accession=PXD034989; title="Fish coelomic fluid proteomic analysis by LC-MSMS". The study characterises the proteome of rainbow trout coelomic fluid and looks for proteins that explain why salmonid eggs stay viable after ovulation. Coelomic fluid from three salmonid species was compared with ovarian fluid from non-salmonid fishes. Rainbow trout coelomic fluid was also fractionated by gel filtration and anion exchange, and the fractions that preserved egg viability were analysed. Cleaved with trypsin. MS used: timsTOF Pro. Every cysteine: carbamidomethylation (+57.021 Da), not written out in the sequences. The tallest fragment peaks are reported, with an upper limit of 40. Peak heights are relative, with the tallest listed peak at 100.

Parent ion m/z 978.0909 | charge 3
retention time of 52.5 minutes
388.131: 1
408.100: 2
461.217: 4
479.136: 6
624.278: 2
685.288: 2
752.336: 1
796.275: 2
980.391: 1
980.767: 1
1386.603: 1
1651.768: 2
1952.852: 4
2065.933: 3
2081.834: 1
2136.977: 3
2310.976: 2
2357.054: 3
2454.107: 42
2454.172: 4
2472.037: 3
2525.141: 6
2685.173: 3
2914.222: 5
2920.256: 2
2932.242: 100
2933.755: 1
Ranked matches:
- CSCAPGYALGEDGRECVAQVQYPCGK (0.99)
PTMs: only the fixed ones | Molecular formula: C120H186N36O42S4 | Theoretical neutral mass: 2931.2408 Da | Share of listed intensity explained: 91% | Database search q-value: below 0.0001 | Observed mass: 2931.251 Da
Peak annotations:
408.100 b3
461.217 y4
479.136 b4
624.278 y5
752.336 y6
796.275 b7
980.391 b9
1386.603 y25^2
1651.768 y14
1952.852 y17
2065.933 y18
2081.834 b19
2136.977 y19
2357.054 y21
2454.107 y22
2472.037 b22
2525.141 y23
2685.173 y24
2932.242 precursor